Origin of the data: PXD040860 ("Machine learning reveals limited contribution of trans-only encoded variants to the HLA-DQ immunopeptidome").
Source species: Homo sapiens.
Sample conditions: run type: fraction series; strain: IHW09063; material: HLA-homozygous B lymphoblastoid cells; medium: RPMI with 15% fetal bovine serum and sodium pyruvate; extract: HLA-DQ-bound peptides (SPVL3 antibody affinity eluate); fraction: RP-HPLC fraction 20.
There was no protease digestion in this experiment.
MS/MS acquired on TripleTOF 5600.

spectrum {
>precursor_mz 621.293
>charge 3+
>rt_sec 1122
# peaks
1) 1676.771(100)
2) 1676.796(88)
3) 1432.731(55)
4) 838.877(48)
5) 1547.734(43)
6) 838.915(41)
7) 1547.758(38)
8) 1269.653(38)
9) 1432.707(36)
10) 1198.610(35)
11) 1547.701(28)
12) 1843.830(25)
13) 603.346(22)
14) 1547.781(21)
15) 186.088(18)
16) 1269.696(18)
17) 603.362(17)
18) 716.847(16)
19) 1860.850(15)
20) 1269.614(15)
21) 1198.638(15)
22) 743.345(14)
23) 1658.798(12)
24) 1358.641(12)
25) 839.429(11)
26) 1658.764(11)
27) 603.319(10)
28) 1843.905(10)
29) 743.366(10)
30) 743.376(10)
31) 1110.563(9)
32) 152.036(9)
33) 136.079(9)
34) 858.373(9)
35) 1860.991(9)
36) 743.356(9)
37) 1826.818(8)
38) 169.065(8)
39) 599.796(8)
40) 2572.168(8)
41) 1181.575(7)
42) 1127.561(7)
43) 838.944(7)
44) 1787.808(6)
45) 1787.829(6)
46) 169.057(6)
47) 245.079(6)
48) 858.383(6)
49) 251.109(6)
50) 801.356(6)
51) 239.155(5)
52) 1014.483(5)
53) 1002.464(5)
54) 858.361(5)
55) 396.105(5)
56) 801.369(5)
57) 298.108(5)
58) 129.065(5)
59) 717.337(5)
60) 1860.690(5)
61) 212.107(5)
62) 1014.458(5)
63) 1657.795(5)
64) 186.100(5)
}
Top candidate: GQEDYAAIRDNYFRSG (firm, 99%)
Modified residues: none; Chemical formula: C80H116N24O28; Explained intensity: 38%; Bond coverage: 9 of 15; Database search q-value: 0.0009; Order not fixed by the main ion series: G1-Q2, N11-G16
Marked peaks:
169.057 → b2-NH3
186.088 → b2
298.108 → b3-NH3
599.796 → y10(2+)
716.847 → y12(2+)
717.337 → y12(2+) M+1
743.345 → y6
838.877 → y14(2+)
858.373 → y7
1014.483 → y8
1110.563 → y9-NH3
1127.561 → y9
1181.575 → y10-NH3
1198.610 → y10
1269.614 → y11
1432.707 → y12
1547.734 → y13
1658.764 → y14-H2O
1676.771 → y14
1787.808 → y15-NH3